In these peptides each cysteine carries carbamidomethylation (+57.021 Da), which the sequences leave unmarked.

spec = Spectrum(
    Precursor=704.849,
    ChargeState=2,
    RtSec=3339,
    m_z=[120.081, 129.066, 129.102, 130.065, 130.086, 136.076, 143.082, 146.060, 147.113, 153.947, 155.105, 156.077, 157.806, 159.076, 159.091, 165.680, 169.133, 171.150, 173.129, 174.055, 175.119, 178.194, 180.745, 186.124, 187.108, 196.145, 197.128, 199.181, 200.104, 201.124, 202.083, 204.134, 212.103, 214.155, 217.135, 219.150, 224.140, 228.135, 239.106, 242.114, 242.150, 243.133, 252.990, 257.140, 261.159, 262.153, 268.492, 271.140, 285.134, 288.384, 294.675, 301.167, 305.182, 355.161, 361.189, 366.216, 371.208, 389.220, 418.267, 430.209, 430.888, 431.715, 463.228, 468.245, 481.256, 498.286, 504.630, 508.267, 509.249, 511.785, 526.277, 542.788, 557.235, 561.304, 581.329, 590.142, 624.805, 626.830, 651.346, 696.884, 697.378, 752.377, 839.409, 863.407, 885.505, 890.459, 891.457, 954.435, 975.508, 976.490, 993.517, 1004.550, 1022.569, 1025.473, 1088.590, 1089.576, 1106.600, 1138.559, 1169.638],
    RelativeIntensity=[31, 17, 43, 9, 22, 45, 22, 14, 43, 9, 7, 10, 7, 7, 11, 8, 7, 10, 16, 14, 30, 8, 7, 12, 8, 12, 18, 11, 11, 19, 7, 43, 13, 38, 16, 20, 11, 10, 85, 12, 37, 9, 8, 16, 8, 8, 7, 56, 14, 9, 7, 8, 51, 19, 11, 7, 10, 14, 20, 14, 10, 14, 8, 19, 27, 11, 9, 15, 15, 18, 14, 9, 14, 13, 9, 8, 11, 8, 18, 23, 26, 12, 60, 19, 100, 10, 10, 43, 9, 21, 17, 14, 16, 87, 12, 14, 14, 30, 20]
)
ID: AAQIADGMAYIER
Certainty: almost certain
Share of listed intensity explained: 22% | Bonds covered: 7 of 12 | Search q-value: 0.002 | Taxon: Homo sapiens | Observed mass: 1407.683 Da | Cleavage: one end was not made by the enzyme
Matched peaks:
* 175.119 = y1 +R
* 651.346 = y5
* 839.409 = y7 +GM
* 954.435 = y8 +D
* 1025.473 = y9 +A
* 1138.559 = y10 +I
* 143.082 = b2 +AA
* 271.140 = b3 +Q
* 624.805 = y11-H2O(2+)
* 366.216 = b4-H2O
* 136.076 = immonium Y

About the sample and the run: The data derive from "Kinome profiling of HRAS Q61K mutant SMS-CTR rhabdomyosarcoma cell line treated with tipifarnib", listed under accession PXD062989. The sample under study is from Homo sapiens. Sample details: strain: SMS-CTR; material: rhabdomyosarcoma cell line; genotype: HRAS Q61K mutant; extract: multiplexed kinase inhibitor bead enrichment. Proteins were proteolysed with trypsin. Fragmentation was carried out by HCD, with Q Exactive HF as the instrument.